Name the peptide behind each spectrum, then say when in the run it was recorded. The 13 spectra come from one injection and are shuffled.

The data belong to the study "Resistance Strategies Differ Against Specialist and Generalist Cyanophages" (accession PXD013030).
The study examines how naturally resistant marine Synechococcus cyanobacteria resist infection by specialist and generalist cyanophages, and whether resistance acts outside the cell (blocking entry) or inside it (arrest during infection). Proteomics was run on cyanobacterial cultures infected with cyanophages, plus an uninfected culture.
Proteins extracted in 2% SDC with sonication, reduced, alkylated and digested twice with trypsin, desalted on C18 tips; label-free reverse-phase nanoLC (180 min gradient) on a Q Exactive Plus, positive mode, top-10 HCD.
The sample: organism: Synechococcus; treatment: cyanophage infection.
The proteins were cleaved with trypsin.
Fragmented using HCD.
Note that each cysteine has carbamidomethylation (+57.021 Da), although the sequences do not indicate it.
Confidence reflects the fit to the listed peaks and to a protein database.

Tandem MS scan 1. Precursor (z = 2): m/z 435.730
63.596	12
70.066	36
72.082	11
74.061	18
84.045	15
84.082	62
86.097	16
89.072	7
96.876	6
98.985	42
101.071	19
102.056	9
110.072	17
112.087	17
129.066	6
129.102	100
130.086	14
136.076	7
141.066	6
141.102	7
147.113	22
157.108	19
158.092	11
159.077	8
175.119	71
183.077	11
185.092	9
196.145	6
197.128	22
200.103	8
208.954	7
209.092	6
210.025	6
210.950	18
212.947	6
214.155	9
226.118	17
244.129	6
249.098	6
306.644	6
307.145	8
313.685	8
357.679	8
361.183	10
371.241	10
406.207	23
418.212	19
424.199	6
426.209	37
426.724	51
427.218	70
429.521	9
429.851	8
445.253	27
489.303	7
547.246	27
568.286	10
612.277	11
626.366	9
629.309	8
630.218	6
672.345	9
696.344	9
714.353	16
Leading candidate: RPGDAAQR
Est. probability: 95%
Alternative assignments: none close
Ion assignments: 175.119: y_1, 445.253: y_4, 714.353: y_7, 357.679: y_7^2, 426.209: b_4, 568.286: b_6, 696.344: b_7, 157.108: y_1-18, 158.092: y_1-17, 426.724: parent-18^2, 427.218: parent-17^2, 70.066: Imm-P, 84.045: Imm-Q-17, 101.071: Imm-Q, 112.087: Imm-R-17
Eluted at 42.2 min

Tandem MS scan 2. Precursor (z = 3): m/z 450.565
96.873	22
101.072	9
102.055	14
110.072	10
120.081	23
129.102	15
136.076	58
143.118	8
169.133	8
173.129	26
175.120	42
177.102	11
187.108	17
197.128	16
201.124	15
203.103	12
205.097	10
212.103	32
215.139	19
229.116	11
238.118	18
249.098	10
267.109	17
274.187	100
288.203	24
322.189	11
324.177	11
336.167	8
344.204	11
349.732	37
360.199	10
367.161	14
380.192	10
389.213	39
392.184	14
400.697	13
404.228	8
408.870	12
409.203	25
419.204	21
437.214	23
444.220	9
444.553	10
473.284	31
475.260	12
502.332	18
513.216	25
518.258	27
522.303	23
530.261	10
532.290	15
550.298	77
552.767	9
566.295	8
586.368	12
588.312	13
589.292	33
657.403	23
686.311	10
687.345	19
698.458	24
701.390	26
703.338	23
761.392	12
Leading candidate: EHLGLPNAEDVR
Est. probability: 99%
Alternative assignments: none close
Ion assignments: 175.120: y_1, 274.187: y_2, 389.213: y_3, 518.258: y_4, 589.292: y_5, 703.338: y_6, 400.697: y_7^2, 267.109: b_2, 380.192: b_3, 437.214: b_4, 550.298: b_5, 324.177: b_6^2, 761.392: b_7, 686.311: y_6-17, 392.184: y_7-17^2, 249.098: b_2-18, 419.204: b_4-18, 532.290: b_5-18, 102.055: a_1, 522.303: a_5, 212.103: int(PN), 110.072: Imm-H
Probably mixed in: ELAIIQGR (2+, m/z 450.27): 360.199: y_3, 473.284: y_4, 586.368: y_5, 657.403: y_6
Eluted at 107.7 min

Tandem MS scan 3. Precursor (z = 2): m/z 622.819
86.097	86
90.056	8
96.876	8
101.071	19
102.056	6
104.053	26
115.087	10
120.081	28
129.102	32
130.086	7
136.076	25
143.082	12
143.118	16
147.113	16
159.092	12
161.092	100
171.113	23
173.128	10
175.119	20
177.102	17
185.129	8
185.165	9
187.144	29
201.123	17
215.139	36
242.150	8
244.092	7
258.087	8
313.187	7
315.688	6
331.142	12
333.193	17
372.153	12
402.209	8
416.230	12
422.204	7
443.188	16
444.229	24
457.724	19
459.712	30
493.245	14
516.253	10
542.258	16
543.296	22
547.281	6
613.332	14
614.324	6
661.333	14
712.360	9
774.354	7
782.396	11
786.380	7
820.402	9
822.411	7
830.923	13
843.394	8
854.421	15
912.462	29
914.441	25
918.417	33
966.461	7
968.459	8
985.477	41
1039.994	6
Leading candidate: AAMGLVDQQAVAA
Est. probability: 99%
Alternative assignments: none close
Ion assignments: 90.056: y_1, 161.092: y_2, 143.082: b_2, 331.142: b_4, 444.229: b_5, 543.296: b_6, 786.380: b_8, 914.441: b_9, 985.477: b_10, 242.150: y_3-18, 313.187: y_4-18, 968.459: b_10-17, 115.087: a_2, 416.230: a_5, 372.153: int(DQQ), 443.188: int(DQQA), 86.097: Imm-L/I, 101.071: Imm-Q, 104.053: Imm-M
Eluted at 135.7 min

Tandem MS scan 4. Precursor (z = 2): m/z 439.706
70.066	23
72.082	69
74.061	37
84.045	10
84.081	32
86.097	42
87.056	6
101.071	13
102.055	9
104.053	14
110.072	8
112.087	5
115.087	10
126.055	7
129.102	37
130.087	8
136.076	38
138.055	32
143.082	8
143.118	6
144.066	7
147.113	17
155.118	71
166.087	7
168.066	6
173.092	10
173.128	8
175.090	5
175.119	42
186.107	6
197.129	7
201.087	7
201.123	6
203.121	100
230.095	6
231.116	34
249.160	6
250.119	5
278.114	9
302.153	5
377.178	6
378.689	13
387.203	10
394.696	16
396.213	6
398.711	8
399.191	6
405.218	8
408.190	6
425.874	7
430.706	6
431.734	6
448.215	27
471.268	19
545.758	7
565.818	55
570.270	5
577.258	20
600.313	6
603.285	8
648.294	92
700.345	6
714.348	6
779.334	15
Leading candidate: VMAEASDR
Est. probability: 99%
Alternative assignments: none close
Ion assignments: 175.119: y_1, 377.178: y_3, 448.215: y_4, 577.258: y_5, 648.294: y_6, 779.334: y_7, 231.116: b_2, 302.153: b_3, 203.121: a_2, 72.082: Imm-V, 84.045: Imm-E-18, 102.055: Imm-E, 104.053: Imm-M, 112.087: Imm-R-17
Eluted at 48.1 min

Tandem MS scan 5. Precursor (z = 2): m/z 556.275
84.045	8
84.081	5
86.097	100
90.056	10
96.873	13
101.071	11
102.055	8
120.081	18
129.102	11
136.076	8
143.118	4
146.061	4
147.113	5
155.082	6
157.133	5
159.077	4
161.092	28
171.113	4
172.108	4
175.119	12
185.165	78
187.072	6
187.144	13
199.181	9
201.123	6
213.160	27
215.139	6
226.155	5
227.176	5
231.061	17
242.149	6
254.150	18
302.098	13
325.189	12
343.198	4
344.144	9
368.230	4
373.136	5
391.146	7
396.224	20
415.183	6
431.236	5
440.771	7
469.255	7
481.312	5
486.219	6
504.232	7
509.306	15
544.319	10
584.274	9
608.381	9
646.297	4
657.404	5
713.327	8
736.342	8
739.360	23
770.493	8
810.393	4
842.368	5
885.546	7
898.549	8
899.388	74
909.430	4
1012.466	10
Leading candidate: VLGEEDFFR
Est. probability: 99%
Alternative assignments: none close
Ion assignments: 175.119: y_1, 469.255: y_3, 713.327: y_5, 842.368: y_6, 899.388: y_7, 1012.466: y_8, 213.160: b_2, 185.165: a_2, 143.118: int(LG-28), 159.077: int(GE-28), 171.113: int(LG), 187.072: int(GE), 84.045: Imm-E-18, 86.097: Imm-L/I, 102.055: Imm-E, 120.081: Imm-F
Eluted at 154.9 min

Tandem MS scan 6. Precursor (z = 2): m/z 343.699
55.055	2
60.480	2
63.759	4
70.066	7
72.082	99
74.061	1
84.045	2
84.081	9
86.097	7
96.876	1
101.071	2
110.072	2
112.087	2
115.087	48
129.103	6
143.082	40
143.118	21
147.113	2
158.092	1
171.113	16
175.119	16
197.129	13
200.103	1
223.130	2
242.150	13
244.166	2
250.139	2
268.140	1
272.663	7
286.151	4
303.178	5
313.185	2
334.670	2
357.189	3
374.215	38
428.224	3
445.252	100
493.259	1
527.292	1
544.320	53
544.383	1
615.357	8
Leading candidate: AAVAAQR
Est. probability: 90%
Alternative assignments: none close
Ion assignments: 175.119: y_1, 303.178: y_2, 374.215: y_3, 445.252: y_4, 223.130: y_4^2, 544.320: y_5, 272.663: y_5^2, 615.357: y_6, 143.082: b_2, 242.150: b_3, 313.185: b_4, 158.092: y_1-17, 286.151: y_2-17, 357.189: y_3-17, 428.224: y_4-17, 527.292: y_5-17, 115.087: a_2, 143.118: int(AV-28), 171.113: int(AV), 200.103: int(AQ), 72.082: Imm-V, 84.045: Imm-Q-17, 101.071: Imm-Q, 112.087: Imm-R-17
Eluted at 44.4 min

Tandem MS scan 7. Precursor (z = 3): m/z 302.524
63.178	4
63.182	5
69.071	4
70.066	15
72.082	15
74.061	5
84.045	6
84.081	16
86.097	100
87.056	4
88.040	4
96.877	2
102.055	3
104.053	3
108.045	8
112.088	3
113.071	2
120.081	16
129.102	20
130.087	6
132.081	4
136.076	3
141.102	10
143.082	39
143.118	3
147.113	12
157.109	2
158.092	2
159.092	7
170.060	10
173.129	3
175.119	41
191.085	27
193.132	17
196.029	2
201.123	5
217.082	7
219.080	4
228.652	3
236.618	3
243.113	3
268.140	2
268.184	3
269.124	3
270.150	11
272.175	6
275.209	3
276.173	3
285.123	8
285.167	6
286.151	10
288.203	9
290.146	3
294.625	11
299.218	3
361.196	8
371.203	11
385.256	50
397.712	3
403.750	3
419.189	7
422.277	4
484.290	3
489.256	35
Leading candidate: VRDLFKK
Est. probability: 99%
Alternative assignments: none close
Ion assignments: 147.113: y_1, 74.061: y_1^2, 275.209: y_2, 422.277: y_3, 268.184: y_4^2, 403.750: y_6^2, 371.203: b_3, 484.290: b_4, 129.102: y_1-18, 130.087: y_1-17, 120.081: b_2-17^2, 72.082: Imm-V, 84.081: Imm-K-17, 86.097: Imm-L/I, 88.040: Imm-D, 112.088: Imm-R-17
Eluted at 56.9 min

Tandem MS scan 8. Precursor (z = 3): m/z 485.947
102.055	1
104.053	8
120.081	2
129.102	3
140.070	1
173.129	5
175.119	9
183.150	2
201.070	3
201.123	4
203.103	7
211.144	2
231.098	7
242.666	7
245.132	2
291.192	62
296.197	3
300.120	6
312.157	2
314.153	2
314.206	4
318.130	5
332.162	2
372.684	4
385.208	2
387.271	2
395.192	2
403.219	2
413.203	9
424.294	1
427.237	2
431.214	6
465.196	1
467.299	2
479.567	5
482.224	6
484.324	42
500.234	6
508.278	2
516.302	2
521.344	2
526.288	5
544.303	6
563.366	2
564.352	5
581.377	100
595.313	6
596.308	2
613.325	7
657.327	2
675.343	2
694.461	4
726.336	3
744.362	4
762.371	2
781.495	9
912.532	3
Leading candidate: TESILMSLPPLVR
Est. probability: 99%
Alternative assignments: none close
Ion assignments: 175.119: y_1, 387.271: y_3, 484.324: y_4, 242.666: y_4^2, 581.377: y_5, 291.192: y_5^2, 694.461: y_6, 781.495: y_7, 912.532: y_8, 231.098: b_2, 318.130: b_3, 431.214: b_4, 544.303: b_5, 675.343: b_6, 762.371: b_7, 467.299: y_4-17, 564.352: y_5-17, 300.120: b_3-18, 413.203: b_4-18, 526.288: b_5-18, 657.327: b_6-18, 744.362: b_7-18, 203.103: a_2, 403.219: a_4, 516.302: a_5, 173.129: int(SI-28), 183.150: int(LP-28), 201.123: int(SI), 211.144: int(LP), 245.132: int(LM), 296.197: int(SIL-18), 314.153: int(LMS-18), 314.206: int(SIL), 332.162: int(LMS), 102.055: Imm-E, 104.053: Imm-M
Eluted at 207.2 min

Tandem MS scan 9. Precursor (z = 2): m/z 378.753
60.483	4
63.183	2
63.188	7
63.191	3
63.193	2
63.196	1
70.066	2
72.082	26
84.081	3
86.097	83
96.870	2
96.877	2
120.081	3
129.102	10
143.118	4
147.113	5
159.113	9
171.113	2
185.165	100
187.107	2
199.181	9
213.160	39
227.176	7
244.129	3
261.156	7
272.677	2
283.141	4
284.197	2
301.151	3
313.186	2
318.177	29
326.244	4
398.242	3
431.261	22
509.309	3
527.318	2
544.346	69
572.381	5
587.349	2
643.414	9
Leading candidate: LVLIGNK
Est. probability: 99%
Alternative assignments: none close
Ion assignments: 147.113: y_1, 261.156: y_2, 318.177: y_3, 431.261: y_4, 544.346: y_5, 272.677: y_5^2, 643.414: y_6, 213.160: b_2, 326.244: b_3, 129.102: y_1-18, 244.129: y_2-17, 301.151: y_3-17, 527.318: y_5-17, 185.165: a_2, 143.118: int(IG-28), 171.113: int(IG), 199.181: int(LI-28), 227.176: int(LI), 284.197: int(LIG), 398.242: int(LIGN), 72.082: Imm-V, 84.081: Imm-K-17, 86.097: Imm-L/I
Eluted at 98.3 min

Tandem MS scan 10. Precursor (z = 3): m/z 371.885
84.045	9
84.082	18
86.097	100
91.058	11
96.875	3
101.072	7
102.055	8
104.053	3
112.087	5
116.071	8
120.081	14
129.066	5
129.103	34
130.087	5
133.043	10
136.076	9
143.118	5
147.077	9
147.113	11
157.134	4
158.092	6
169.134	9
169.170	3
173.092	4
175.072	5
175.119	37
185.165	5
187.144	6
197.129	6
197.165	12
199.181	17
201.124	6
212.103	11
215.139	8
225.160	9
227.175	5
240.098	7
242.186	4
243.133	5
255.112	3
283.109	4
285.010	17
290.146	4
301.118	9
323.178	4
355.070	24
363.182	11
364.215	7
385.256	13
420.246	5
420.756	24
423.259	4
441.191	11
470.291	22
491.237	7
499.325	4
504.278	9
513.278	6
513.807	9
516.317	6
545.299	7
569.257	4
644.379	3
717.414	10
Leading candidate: SSVLLARPDR
Est. probability: 99%
Alternative assignments: none close
Ion assignments: 175.119: y_1, 290.146: y_2, 364.215: y_6^2, 420.756: y_7^2, 470.291: y_8^2, 513.807: y_9^2, 175.072: b_2, 158.092: y_1-17, 147.077: a_2, 86.097: Imm-L/I, 112.087: Imm-R-17
Eluted at 74.4 min

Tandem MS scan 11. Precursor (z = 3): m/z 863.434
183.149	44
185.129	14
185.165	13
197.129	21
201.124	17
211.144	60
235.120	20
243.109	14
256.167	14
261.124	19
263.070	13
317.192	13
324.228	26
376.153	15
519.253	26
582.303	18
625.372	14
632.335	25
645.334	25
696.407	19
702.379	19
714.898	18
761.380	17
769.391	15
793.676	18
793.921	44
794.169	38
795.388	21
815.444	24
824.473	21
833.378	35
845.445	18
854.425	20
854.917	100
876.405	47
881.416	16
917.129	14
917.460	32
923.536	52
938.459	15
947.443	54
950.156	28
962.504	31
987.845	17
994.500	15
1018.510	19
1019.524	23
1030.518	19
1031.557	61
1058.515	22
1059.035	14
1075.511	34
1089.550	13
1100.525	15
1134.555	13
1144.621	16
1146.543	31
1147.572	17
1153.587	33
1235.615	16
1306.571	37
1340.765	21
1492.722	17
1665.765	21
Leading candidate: AALAGAGLAQVPYVCAQADELSDAAR
Est. probability: 99%
Alternative assignments: none close
Ion assignments: 317.192: y_3, 519.253: y_5, 632.335: y_6, 761.380: y_7, 876.405: y_8, 947.443: y_9, 1075.511: y_10, 1146.543: y_11, 1306.571: y_12, 1665.765: y_15, 833.378: y_15^2, 256.167: b_3, 625.372: b_8, 696.407: b_9, 824.473: b_10, 923.536: b_11, 1058.515: y_20-18^2
Eluted at 184.7 min

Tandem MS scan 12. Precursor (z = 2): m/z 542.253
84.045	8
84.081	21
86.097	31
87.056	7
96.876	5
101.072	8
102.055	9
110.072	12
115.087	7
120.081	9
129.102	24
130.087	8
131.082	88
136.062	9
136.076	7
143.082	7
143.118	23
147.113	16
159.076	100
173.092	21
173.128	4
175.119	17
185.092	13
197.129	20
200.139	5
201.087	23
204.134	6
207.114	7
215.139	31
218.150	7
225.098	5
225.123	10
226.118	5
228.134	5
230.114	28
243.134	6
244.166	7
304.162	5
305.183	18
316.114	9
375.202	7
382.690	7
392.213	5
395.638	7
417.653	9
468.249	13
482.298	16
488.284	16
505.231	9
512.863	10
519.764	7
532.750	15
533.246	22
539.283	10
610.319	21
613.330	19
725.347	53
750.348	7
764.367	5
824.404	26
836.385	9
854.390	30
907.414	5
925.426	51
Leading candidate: SAAEDAAYSAK
Est. probability: 99%
Alternative assignments: none close
Ion assignments: 147.113: y_1, 218.150: y_2, 305.183: y_3, 468.249: y_4, 539.283: y_5, 610.319: y_6, 725.347: y_7, 854.390: y_8, 925.426: y_9, 159.076: b_2, 230.114: b_3, 129.102: y_1-18, 130.087: y_1-17, 200.139: y_2-18, 836.385: y_8-18, 907.414: y_9-18, 131.082: a_2, 533.246: parent-18^2, 115.087: int(AA-28), 143.082: int(AA), 173.092: int(AE-28), 201.087: int(AE), 316.114: int(AED), 84.045: Imm-E-18, 84.081: Imm-K-17, 102.055: Imm-E, 136.076: Imm-Y
Eluted at 55.9 min

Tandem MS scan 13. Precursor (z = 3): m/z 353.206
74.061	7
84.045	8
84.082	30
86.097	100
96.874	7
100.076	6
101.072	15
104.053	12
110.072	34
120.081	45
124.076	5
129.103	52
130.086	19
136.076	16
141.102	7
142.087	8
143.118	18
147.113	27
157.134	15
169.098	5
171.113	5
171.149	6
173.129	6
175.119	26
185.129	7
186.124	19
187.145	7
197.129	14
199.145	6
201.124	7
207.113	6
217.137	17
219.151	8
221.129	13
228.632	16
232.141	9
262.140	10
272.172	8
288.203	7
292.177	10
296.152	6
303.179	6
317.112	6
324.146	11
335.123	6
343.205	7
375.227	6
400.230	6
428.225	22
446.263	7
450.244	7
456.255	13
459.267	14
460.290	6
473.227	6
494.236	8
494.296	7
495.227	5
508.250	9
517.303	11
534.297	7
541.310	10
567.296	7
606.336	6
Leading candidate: REAALAAIDK
Est. probability: 99%
Alternative assignments: none close
Ion assignments: 147.113: y_1, 74.061: y_1^2, 262.140: y_2, 375.227: y_3, 446.263: y_4, 517.303: y_5, 428.225: b_4, 541.310: b_5, 456.255: b_9^2, 129.103: y_1-18, 130.086: y_1-17, 400.230: a_4, 84.045: Imm-E-18, 84.082: Imm-K-17, 86.097: Imm-L/I
Eluted at 71.7 min